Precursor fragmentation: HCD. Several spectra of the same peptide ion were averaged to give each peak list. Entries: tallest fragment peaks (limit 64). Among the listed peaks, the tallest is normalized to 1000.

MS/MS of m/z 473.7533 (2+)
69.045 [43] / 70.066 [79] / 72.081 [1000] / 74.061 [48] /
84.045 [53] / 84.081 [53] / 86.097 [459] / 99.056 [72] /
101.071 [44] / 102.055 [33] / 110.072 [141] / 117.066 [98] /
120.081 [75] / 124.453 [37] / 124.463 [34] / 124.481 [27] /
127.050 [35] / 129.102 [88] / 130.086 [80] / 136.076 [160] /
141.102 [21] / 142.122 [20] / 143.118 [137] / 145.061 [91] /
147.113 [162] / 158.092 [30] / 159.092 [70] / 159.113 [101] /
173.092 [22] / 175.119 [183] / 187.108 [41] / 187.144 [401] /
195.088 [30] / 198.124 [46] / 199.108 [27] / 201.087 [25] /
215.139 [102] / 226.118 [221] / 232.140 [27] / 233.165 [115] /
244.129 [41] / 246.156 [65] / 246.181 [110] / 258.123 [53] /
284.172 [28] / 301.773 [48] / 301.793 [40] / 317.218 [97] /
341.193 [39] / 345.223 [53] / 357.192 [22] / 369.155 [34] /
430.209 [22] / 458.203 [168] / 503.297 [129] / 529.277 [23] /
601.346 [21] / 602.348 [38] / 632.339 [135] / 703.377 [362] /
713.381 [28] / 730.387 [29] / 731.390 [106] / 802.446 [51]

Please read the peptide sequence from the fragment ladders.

Taking the precursor at m/z 473.7533 with its charge of 2+, we get a neutral mass of 945.492 Da.

Take water plus a proton (19.018) as the start and read the y series from the C-terminus:
y1 147.113: +128.095 = K
y2 246.181: +99.068 = V
y3 317.218: +71.037 = A
y4 503.297: +186.079 = W
y5 632.339: +129.042 = E
y6 703.377: +71.038 = A
y7 802.446: +99.069 = V
Subtract the last y ion from the whole peptide (MH+): 144.05 = a mass that would fit G + S

Take a proton (1.007) as the start and read the b series from the N-terminus:
b2 145.061: +144.054 = a mass that would fit G + S
b3 244.129: +99.068 = V

These steps get as far as {144.054}VAEWAVK, leaving the gaps open.

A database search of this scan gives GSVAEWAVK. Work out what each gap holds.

144.054 Da is GS, whose residues add up to 144.053.
Whole peptide: calculated 945.492 Da, measured 945.492.

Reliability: confident, 99%
Fragment matches: 72.081 (Imm-V); 703.377 (y6); 226.118 (b3-H2O); 458.203 (internal AEWA); 147.113 (y1); 632.339 (y5); 503.297 (y4); 246.181 (y2); 159.113 (internal SV-CO); 117.066 (a2); 317.218 (y3); 145.061 (b2); 129.102 (y1-H2O); 130.086 (y1-NH3); 159.092 (Imm-W); 84.081 (Imm-K-NH3); 84.045 (Imm-E-H2O); 258.123 (internal WA); 802.446 (y7); 244.129 (b3); 187.108 (internal SV); 127.050 (b2-H2O); 102.055 (Imm-E); 201.087 (internal AE); 357.192 (internal WAV); 173.092 (internal AE-CO)